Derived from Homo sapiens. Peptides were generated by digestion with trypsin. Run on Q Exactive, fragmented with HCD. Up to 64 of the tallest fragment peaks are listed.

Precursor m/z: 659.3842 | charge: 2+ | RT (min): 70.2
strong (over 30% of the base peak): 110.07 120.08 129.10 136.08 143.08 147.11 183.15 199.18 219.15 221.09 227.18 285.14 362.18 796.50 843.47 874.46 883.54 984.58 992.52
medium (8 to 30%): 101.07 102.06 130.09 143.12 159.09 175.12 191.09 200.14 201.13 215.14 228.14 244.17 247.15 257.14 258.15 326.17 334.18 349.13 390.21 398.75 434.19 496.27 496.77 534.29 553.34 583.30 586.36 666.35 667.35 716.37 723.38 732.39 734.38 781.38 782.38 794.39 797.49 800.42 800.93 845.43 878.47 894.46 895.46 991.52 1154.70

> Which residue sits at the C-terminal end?
The residue is lysine (K).

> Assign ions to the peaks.
147.11  y1+ +K
586.36  y6+
796.50  y8+ +PI
398.75  y8++
883.54  y9+ +S
984.58  y10+ +T
1154.70  y12+ +GI
221.09  b2+ +YG
334.18  b3+ +I
732.39  b7+
129.10  y1-H2O+
130.09  y1-NH3+
553.34  int PISLAA
136.08  Imm-Y

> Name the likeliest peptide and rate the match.
YGITSPISLAAPK, 0.99

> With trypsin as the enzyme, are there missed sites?
No.

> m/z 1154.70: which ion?
It is y12+ at m/z 1154.70: the last 12 residues (GITSPISLAAPK), charge 1+.

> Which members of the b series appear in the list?
b2, b3 and b7.